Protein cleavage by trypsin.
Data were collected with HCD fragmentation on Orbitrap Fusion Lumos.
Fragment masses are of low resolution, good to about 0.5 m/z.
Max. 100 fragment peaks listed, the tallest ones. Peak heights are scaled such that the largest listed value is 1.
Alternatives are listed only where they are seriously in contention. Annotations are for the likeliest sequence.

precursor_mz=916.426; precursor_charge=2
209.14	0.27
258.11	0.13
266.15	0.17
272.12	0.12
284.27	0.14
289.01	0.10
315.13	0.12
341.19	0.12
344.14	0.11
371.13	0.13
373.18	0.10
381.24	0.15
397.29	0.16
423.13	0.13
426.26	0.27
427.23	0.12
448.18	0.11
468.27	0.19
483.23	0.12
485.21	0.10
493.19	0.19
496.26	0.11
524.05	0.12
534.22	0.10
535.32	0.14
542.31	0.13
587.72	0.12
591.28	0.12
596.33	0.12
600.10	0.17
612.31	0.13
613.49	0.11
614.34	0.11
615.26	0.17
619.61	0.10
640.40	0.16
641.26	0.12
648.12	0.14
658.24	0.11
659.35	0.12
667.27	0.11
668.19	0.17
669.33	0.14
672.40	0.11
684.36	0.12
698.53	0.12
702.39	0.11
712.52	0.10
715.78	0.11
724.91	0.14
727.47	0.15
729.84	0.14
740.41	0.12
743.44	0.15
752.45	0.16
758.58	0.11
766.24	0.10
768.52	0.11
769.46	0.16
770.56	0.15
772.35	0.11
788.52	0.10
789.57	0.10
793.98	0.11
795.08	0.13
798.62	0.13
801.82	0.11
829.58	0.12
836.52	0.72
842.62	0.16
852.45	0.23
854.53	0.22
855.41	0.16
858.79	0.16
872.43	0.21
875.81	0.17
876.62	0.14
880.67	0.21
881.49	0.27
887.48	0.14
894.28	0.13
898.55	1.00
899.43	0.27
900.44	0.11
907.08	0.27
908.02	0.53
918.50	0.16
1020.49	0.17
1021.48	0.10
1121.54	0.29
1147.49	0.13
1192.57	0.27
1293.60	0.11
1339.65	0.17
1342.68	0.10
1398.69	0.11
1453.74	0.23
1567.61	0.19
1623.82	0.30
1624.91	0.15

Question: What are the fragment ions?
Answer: 209.14 = b2+; 266.15 = b3+; 426.26 = y3+; 493.19 = b5+; 612.31 = y5+; 640.40 = b6+; 669.33 = y6+; 727.47 = y13++; 881.49 = b9-H2O+; 1020.49 = y9+; 1021.48 = y9+ isotope; 1121.54 = y10+; 1192.57 = y11+; 1339.65 = y12+; 1453.74 = y13+; 1623.82 = y15+; 1624.91 = y15+ isotope

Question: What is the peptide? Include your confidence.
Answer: AHGLNFATSYTGADHNR 99%

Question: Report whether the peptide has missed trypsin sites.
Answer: It has none.

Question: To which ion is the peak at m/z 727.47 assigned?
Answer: For m/z 727.47, the assignment is y13++: the last 13 residues (NFATSYTGADHNR), charge 2+.